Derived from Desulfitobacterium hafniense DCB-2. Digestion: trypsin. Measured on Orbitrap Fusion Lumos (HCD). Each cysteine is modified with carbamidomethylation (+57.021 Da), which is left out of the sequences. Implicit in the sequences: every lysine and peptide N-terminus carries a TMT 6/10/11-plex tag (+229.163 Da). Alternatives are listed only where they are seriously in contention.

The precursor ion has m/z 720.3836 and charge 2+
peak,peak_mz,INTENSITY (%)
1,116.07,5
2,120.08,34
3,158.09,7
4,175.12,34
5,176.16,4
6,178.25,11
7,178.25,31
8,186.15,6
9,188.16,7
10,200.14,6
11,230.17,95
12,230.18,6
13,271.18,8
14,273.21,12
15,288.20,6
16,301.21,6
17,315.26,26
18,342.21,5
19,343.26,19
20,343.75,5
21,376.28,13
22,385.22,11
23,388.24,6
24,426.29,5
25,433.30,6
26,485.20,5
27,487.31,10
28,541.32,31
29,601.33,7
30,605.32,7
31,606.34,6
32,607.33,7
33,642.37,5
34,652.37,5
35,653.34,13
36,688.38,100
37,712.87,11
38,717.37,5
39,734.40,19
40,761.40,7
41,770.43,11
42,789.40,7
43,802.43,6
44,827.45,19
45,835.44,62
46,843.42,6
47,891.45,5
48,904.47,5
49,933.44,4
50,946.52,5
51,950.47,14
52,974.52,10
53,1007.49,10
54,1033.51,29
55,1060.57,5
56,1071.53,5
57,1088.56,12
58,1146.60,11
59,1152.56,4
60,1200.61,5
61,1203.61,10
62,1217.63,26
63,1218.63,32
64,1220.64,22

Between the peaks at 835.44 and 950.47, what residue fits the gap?
For a gap of 115.03, the match is aspartate (D), with residue mass 115.03.

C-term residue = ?
That is arginine (R).

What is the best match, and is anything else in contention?
LM(ox)DTQGFNIR
Conf.: 99%

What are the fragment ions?
120.08 → immonium F
158.09 → y1-NH3
175.12 → y1
230.17 → whole tag
271.18 → y2-NH3
288.20 → y2
315.26 → a1
343.26 → b1
385.22 → y3-NH3
426.29 → b2-CH4SO
541.32 → b3-CH4SO
605.32 → b3
606.34 → y5
642.37 → b4-CH4SO
688.38 → p-CH4SO++
717.37 → y6-NH3
734.40 → y6
770.43 → b5-CH4SO
827.45 → b6-CH4SO
835.44 → y7
891.45 → b6
933.44 → y8-NH3
950.47 → y8
974.52 → b7-CH4SO
1033.51 → y9-CH4SO
1088.56 → b8-CH4SO
1152.56 → b8

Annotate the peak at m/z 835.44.
m/z: 835.44 | Ion: y7 | Description: the last 7 residues (TQGFNIR), charge 1+

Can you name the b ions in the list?
b1, b3, b6 and b8.